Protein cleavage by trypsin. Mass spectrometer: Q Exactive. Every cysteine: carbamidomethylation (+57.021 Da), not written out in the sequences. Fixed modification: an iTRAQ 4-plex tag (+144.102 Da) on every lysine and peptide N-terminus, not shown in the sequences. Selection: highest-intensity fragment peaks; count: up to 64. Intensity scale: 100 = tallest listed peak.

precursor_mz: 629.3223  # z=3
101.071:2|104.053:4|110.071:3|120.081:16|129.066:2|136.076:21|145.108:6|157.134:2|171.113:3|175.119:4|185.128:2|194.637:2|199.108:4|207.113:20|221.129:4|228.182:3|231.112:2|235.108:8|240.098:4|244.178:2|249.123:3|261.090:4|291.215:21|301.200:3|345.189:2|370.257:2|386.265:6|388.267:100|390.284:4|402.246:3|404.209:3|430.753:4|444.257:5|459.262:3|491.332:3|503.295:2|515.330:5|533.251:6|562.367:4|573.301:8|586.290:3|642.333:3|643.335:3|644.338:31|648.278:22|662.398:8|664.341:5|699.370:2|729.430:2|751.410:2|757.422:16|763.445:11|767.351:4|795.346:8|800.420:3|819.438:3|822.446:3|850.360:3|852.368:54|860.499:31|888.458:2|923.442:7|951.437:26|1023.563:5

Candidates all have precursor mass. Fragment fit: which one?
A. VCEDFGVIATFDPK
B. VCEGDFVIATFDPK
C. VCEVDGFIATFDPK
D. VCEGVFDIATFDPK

Best fit: A

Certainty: near certain
Labelled peaks:
120.081 immonium F
145.108 tag ion
157.134 internal-IA-CO
185.128 internal-IA
194.637 y2++
221.129 internal-TF-CO
231.112 internal-TF-H2O
244.178 b1
249.123 internal-TF
291.215 y1
370.257 y2-H2O
388.267 y2
404.209 b2
459.262 y7-H2O++
503.295 y3
533.251 b3
648.278 b4
751.410 y5
767.351 a5
795.346 b5
822.446 y6
852.368 b6
923.442 a7
951.437 b7